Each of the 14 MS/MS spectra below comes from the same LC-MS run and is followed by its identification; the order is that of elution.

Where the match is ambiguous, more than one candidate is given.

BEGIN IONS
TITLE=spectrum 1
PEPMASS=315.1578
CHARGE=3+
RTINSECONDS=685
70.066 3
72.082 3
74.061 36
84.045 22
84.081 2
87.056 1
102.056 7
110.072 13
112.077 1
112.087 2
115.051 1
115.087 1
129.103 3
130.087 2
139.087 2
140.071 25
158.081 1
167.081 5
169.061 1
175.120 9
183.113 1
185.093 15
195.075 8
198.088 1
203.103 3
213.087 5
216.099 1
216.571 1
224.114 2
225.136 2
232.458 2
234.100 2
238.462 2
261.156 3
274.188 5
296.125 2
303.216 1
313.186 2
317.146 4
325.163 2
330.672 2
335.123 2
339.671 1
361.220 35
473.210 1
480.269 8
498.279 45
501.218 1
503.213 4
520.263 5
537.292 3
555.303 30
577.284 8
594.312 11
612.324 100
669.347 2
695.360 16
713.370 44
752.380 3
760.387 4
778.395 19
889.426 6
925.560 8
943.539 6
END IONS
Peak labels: y1 +R 175.12; y2 +V 274.19; y3 +S 361.22; y4 +H 498.28; y5 +G 555.30; y6 +G 612.32; y7 +T 713.37; y7(3+) 238.46; y4-18 480.27; y5-18 537.29; y6-18 594.31; y7-18 695.36; b2-18 213.09; a1 102.06; a2 203.10; int. GG-28 87.06; int. GG 115.05; int. TGG-18 198.09; int. TGG 216.10; int. TTGG 317.15; Imm-V 72.08; Imm-T 74.06; Imm-E-18 84.05; Imm-H 110.07; Imm-R-17 112.09
First choice: ETTGGHSVR
How sure: 99%
Other contenders: n/a
Error: -0.4 ppm

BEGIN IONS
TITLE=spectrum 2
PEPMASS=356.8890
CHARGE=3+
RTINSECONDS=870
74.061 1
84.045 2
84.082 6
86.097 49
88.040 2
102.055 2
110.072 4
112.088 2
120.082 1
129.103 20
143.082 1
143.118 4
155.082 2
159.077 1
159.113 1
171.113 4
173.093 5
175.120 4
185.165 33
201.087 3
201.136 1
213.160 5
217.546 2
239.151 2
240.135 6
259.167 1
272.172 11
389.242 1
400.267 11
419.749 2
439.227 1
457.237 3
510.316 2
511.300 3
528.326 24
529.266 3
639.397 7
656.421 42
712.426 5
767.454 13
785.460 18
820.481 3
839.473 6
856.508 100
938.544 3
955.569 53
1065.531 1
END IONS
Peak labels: y1 +R 175.12; y2 +P 272.17; y3 +K 400.27; y4 +Q 528.33; y5 +K 656.42; y6 +E 785.46; y7 +A 856.51; y8 +V 955.57; b2 +LV 213.16; y4-18 510.32; y4-17 511.30; y5-17 639.40; y6-18 767.45; y7-17 839.47; y7-18(2+) 419.75; y8-17 938.54; a2 185.17; int. VA-28 143.12; int. VA 171.11; int. AE-28 173.09; int. AE 201.09; Imm-E-18 84.05; Imm-K-17 84.08; Imm-L/I 86.10; Imm-E 102.06; Imm-R-17 112.09
First choice: LVAEKQKPR
How sure: 99%
Other contenders: n/a
Error: +0.0 ppm

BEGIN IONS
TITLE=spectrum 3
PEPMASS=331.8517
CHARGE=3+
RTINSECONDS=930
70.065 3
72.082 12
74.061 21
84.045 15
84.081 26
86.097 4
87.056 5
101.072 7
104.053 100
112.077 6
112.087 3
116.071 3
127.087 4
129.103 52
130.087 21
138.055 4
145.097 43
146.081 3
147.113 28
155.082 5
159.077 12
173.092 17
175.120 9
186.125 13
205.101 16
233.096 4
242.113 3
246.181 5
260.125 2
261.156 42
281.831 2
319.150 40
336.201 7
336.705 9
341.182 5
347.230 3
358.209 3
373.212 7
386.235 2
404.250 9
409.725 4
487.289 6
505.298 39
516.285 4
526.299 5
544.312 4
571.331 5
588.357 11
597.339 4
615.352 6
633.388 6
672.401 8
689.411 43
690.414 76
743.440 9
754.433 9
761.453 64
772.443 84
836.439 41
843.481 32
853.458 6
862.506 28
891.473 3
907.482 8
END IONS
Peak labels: y1 +K 147.11; y1(2+) 74.06; y2 +V 246.18; y3 +T 347.23; y4 +G 404.25; y5 +T 505.30; y6 +K 633.39; y7 +G 690.41; y8 +A 761.45; y9 +T 862.51; b2 +MT 233.10; y1-18 129.10; y1-17 130.09; y4-18 386.24; y5-18 487.29; y7-18 672.40; y7-18(2+) 336.71; y8-18 743.44; a2 205.10; int. TA-28 145.10; int. TA-18 155.08; int. TG 159.08; int. TA 173.09; int. GK 186.13; int. TGT-18 242.11; int. TGT 260.13; int. TAGK 358.21; Imm-V 72.08; Imm-K-17 84.08; Imm-M 104.05
First choice: MTAGKTGTVK
How sure: 99%
Other contenders: n/a
Error: +0.8 ppm

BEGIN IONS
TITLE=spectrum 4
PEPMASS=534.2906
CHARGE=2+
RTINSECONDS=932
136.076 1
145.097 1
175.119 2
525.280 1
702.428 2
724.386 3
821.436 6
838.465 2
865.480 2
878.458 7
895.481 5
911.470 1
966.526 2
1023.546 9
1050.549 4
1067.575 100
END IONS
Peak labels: y1 +R 175.12; y7 838.47; y8 +G 895.48; y9 +A 966.53; y6-17 724.39; y7-17 821.44; y8-17 878.46; a2 145.10; p-18(2+) 525.28; p 1067.58
First choice: TAGPPNARQR
How sure: 90%
Other contenders: n/a
Error: +3.2 ppm

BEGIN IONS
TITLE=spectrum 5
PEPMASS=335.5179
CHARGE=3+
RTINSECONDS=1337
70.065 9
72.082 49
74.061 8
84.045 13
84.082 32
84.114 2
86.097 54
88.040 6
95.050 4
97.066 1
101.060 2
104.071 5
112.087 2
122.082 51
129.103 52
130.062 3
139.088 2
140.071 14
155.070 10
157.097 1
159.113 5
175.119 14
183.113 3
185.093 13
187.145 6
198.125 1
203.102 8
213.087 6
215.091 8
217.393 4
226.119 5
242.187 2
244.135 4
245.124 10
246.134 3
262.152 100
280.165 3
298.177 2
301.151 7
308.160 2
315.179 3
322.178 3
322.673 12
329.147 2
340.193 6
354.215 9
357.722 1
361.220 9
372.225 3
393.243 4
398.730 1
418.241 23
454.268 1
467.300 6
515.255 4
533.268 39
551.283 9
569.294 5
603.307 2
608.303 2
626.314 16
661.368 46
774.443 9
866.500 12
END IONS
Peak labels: y1 +R 175.12; y2 +S 262.15; y3 +V 361.22; y4 +G 418.24; y5 +D 533.27; y6 +K 661.37; y7 +I 774.44; y2-17 245.12; y5-18 515.26; y6-18(2+) 322.18; y6-17(2+) 322.67; b2-18 213.09; b4-18 454.27; b5-18 569.29; b6-18 626.31; a2 203.10; int. GV-28 129.10; int. GV 157.10; int. IK 242.19; int. KDG 301.15; Imm-V 72.08; Imm-T 74.06; Imm-E-18 84.05; Imm-K-17 84.08; Imm-L/I 86.10; Imm-D 88.04; Imm-R-17 112.09
First choice: ETIKDGVSR
How sure: 99%
Other contenders: n/a
Error: +2.0 ppm

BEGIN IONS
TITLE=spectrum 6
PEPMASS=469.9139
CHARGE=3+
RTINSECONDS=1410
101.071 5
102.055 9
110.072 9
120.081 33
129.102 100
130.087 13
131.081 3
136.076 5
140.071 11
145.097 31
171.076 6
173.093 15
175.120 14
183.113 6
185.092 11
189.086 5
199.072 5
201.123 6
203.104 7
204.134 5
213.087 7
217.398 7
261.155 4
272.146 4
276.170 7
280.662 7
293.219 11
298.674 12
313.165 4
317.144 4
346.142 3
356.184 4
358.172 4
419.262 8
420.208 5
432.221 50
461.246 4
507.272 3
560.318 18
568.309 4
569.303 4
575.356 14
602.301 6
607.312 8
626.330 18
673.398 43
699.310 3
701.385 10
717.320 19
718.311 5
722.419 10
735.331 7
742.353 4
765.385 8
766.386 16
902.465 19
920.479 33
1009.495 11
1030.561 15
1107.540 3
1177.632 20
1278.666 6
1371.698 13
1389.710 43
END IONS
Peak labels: y2 +GK 204.13; y3 +G 261.16; y3(2+) 131.08; y5 +GN 432.22; y6 +K 560.32; y6(2+) 280.66; y7 +L 673.40; y9 +ND 902.47; y10 +K 1030.56; y11 +F 1177.63; y12 +T 1278.67; b6 735.33; y1-18 129.10; y1-17 130.09; y4-17 358.17; y6-17(2+) 272.15; y10-17(2+) 507.27; b2-18 213.09; b5-18 602.30; b6-18 717.32; b6-17 718.31; a1 102.06; a2 203.10; Imm-F 120.08
First choice: ETFKNDLKGNGGK
How sure: 99%
Other contenders: n/a
Error: +3.2 ppm

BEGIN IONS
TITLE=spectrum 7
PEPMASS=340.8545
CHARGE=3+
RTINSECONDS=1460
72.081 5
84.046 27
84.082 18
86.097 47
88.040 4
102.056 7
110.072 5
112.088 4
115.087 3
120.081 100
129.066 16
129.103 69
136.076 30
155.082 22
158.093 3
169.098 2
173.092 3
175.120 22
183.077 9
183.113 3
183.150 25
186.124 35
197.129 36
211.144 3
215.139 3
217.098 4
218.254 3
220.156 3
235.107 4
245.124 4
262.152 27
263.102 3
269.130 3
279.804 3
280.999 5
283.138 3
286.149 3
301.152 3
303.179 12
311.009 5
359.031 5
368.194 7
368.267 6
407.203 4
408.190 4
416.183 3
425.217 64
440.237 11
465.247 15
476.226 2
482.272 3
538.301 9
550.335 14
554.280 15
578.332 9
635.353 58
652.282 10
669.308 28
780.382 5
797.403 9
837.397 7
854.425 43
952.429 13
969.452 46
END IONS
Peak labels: y1 +R 175.12; y2 +S 262.15; y3 +Y 425.22; y4 +I 538.30; y5 +P 635.35; y1-17 158.09; y2-17 245.12; y3-18 407.20; y3-17 408.19; b2-18 183.08; b4-18 368.19; b5-18 465.25; b6-18 578.33; a1 102.06; a2 173.09; Imm-E-18 84.05; Imm-K-17 84.08; Imm-L/I 86.10; Imm-R-17 112.09; Imm-Y 136.08
First choice: EAGKPIYSR
How sure: 99%
Other contenders: n/a
Error: +1.6 ppm
Likely co-fragmented peptide: EIFDGKDNHQR (4+, m/z 340.42): y2 303.18; y3 440.24; y4 554.28; y5 669.31; y6 797.40; y7 854.43; y8 969.45

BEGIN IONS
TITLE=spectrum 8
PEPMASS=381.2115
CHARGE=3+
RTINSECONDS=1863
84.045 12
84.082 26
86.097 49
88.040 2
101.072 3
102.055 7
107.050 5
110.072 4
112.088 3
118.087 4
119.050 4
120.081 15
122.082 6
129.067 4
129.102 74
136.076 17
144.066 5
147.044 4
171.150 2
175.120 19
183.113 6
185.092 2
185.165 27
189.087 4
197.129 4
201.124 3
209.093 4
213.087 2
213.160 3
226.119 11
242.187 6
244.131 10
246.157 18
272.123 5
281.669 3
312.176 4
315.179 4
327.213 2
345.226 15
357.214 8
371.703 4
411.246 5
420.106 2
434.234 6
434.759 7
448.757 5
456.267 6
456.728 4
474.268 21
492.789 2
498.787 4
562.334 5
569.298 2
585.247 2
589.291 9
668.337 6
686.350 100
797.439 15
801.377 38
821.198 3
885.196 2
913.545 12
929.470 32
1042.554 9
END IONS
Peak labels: y1 +R 175.12; y2 +A 246.16; y3 +V 345.23; y4 +E 474.27; y5 +D 589.29; y6 +P 686.35; y7 +D 801.38; y8 +K 929.47; y9 +I 1042.55; b2 +VI 213.16; y3-18 327.21; y6-18 668.34; y8-17(2+) 456.73; a2 185.17; int. DP-28 185.09; int. DP 213.09; int. IK 242.19; int. KD 244.13; int. IKD 357.21; Imm-E-18 84.05; Imm-K-17 84.08; Imm-L/I 86.10; Imm-D 88.04; Imm-E 102.06; Imm-R-17 112.09
First choice: VIKDPDEVAR
How sure: 99%
Other contenders: n/a
Error: -1.1 ppm

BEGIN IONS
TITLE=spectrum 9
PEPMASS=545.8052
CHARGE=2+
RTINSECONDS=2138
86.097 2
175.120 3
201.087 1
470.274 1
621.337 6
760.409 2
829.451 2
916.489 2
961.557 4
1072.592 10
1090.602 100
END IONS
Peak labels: y1 +R 175.12; y5 621.34; y8 +AIR 961.56; b2 +EA 201.09; b4 +IR 470.27; b7 +PYV 829.45; b8 +S 916.49; y6-17 760.41; p 1090.60; Imm-L/I 86.10
First choice: EAIRPYVSR
How sure: 99%
Other contenders: n/a
Error: +2.5 ppm

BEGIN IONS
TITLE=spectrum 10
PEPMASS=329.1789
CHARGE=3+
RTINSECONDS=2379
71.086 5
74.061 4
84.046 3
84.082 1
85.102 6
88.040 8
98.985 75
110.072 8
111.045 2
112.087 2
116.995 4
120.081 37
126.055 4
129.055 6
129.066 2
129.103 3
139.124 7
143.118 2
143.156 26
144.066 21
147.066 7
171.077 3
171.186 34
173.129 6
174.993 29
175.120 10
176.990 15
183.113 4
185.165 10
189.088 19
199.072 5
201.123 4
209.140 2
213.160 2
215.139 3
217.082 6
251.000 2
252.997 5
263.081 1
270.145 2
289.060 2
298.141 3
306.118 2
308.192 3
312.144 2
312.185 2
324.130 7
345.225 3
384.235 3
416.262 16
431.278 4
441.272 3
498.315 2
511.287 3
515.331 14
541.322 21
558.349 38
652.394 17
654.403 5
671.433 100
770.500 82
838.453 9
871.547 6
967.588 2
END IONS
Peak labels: y1 +R 175.12; y4 +GAL 416.26; y5 +V 515.33; y6 +H 652.39; y8 +GE 838.45; Imm-E-18 84.05; Imm-H 110.07; Imm-R-17 112.09; Imm-F 120.08
First choice: FGEHVGALR
How sure: 90%
Other contenders: n/a
Error: +0.8 ppm

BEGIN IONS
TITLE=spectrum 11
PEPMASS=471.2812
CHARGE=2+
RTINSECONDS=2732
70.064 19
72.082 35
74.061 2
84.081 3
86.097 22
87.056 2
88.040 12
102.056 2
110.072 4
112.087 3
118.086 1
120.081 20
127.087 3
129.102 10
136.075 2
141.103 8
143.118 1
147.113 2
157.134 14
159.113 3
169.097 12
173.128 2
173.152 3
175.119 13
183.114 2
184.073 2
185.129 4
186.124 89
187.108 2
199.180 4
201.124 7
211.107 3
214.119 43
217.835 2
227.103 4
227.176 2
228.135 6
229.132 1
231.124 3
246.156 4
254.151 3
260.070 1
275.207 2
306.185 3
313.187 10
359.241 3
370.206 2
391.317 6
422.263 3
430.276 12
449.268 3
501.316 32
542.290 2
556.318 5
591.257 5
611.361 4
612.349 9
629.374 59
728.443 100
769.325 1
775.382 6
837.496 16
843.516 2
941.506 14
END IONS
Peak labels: y1 +R 175.12; y2 +A 246.16; y3 +I 359.24; y4 +A 430.28; y5 +A 501.32; y6 +Q 629.37; y7 +V 728.44; b2 +NV 214.12; b3 +V 313.19; y2-17 229.13; y6-17 612.35; a1 87.06; a2 186.12; int. AI-28 157.13; int. AI 185.13; int. VQ 228.14; int. VQAA 370.21; Imm-V 72.08; Imm-L/I 86.10; Imm-R-17 112.09
First choice: NVVQAAIAR
How sure: 99%
Other contenders: n/a
Error: +2.6 ppm

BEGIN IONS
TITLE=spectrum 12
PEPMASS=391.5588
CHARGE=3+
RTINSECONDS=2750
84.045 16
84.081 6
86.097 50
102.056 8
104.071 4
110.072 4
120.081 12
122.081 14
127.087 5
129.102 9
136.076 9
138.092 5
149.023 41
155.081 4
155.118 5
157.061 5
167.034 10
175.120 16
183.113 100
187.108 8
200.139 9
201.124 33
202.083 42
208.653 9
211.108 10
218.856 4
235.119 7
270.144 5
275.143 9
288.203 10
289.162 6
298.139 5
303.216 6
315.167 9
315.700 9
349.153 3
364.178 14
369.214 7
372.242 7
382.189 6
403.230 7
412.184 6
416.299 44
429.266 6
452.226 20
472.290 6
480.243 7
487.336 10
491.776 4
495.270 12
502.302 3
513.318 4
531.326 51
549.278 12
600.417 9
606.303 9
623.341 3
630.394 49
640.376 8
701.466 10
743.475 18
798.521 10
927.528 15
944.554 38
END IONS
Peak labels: y2 +RK 303.22; y3 +I 416.30; y3(2+) 208.65; y4 +D 531.33; y5 +V 630.39; y5(2+) 315.70; y6 +I 743.48; y6(2+) 372.24; y7(2+) +N 429.27; y8 +S 944.55; y1-18 129.10; y3-17(2+) 200.14; y4-18 513.32; y8-17 927.53; b2-18 211.11; b3-18 298.14; b4-18 412.18; a1 102.06; a2 201.12; int. VS 187.11; int. SN 202.08; int. SNI 315.17; Imm-E-18 84.05; Imm-K-17 84.08; Imm-L/I 86.10
First choice: EVSNIVDIRK
How sure: 99%
Other contenders: n/a
Error: -1.3 ppm
Likely co-fragmented peptide: HPFIAGPYNR (3+, m/z 391.21): y1 175.12; b2 235.12; y2 289.16; b3 382.19; y3 452.23; b4 495.27; y4 549.28; y5 606.30

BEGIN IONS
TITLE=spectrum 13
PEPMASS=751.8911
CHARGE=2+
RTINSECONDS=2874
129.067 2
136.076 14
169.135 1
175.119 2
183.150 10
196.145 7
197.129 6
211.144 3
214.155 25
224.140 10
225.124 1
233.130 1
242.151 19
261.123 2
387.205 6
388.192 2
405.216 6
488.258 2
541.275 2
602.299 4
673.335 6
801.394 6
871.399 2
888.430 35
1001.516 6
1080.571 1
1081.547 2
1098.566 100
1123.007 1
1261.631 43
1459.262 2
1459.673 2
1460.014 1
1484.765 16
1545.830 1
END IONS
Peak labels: y1 +R 175.12; y4 +ANQ 488.26; y5 +N 602.30; y6 +A 673.34; y7 +Q 801.39; y8 +S 888.43; y9 +I 1001.52; y10 +P 1098.57; y11 +Y 1261.63; b2 +QI 242.15; b3 +Y 405.22; y8-17 871.40; y10-18 1080.57; y10-17 1081.55; y10-17(2+) 541.28; b2-18 224.14; b2-17 225.12; b3-18 387.21; b3-17 388.19; a2 214.16; int. PI-28 183.15; int. PI 211.14; int. YP-28 233.13; int. YP 261.12; Imm-Y 136.08
First choice: QIYPISQANANQR
How sure: 99%
Other contenders: n/a
Error: +2.6 ppm

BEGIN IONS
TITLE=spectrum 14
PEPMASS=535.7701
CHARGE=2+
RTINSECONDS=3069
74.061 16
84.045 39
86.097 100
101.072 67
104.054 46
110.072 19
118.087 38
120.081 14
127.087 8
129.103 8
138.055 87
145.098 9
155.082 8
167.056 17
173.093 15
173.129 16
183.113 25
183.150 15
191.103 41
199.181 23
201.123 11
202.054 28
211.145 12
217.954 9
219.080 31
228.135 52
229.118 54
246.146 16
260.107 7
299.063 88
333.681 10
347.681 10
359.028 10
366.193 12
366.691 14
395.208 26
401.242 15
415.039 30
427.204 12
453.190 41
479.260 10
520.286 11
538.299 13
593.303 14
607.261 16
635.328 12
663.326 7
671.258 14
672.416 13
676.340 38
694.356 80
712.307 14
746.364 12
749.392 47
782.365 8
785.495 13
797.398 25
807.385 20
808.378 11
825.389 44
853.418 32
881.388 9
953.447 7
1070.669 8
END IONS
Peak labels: y1 +V 118.09; y2 +Q 246.15; b4 479.26; b5 +N 593.30; b6 +T 694.36; b6(2+) 347.68; b7 +M 825.39; b8 +Q 953.45; y2-18 228.14; y2-17 229.12; y6-17 712.31; b6-18 676.34; b7-18 807.39; b7-17 808.38; a2 199.18; a7 797.40; Imm-T 74.06; Imm-Q-17 84.05; Imm-L/I 86.10; Imm-Q 101.07; Imm-M 104.05; Imm-H 110.07
First choice: ILDHNTMQV
How sure: 98%
Other contenders: n/a
Error: +2.8 ppm
Likely co-fragmented peptide: AM[Oxidation]WEHPITA (2+, m/z 536.25): y2 191.10; b2 219.08; y4 401.24; y5 538.30; b5 671.26; y7 853.42

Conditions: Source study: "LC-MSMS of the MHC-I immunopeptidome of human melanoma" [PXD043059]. Source species: Homo sapiens. Conditions of this sample: extract: MHC class I immunoprecipitated peptides. No digest: the peptides were measured without adding a protease. Tandem mass spectra were obtained on orbitrap.